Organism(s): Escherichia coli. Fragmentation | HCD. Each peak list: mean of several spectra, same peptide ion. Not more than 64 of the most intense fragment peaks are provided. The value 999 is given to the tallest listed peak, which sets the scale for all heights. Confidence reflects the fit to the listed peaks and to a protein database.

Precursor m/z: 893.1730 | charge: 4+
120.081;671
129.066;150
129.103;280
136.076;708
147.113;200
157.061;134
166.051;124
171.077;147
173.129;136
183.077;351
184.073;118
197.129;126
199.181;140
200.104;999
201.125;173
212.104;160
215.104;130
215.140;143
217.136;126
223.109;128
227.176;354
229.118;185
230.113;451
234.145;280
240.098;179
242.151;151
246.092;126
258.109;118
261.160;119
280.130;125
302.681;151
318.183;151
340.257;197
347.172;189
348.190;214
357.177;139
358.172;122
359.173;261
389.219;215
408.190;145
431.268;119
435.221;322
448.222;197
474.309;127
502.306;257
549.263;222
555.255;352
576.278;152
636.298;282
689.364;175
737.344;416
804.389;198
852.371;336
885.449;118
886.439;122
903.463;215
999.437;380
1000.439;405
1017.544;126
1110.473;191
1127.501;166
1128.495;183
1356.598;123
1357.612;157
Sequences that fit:
1) AQFTQLDVLMNSLNSTSSYLTQQFDTSNSNSK (99%)
Mods: none
Formula: C151H237N41O57S
Calculated mass: 3568.6628 Da
Matched intensity: 74%
Order not shown by the fragments: A1-Q2, L9-L20, T21-Q22
Assignments: 120.081 (immonium F); 129.103 (y1-H2O+); 136.076 (immonium Y); 147.113 (y1+); 173.129 (internal SL-CO); 183.077 (b2-NH3+); 197.129 (internal LT-H2O); 200.104 (b2+); 201.125 (internal SL); 212.104 (internal TQ-H2O); 215.104 (internal DV); 215.140 (internal LT); 229.118 (internal LD); 230.113 (internal TQ); 234.145 (y2+); 242.151 (internal QL); 246.092 (internal MN); 347.172 (b3+); 348.190 (y3+); 357.177 (internal QLD); 358.172 (internal TQQ); 359.173 (internal LMN); 435.221 (y4+); 448.222 (b4+); 549.263 (y5+); 576.278 (b5+); 636.298 (y6+); 689.364 (b6+); 737.344 (y7+); 804.389 (b7+); 852.371 (y8+); 885.449 (b8-H2O+); 886.439 (b8-NH3+); 903.463 (b8+); 999.437 (y9+); 1000.439 (y9+ iso1); 1110.473 (y10-NH3+); 1127.501 (y10+); 1128.495 (y10+ iso1); 1356.598 (y12+); 1357.612 (y12+ iso1)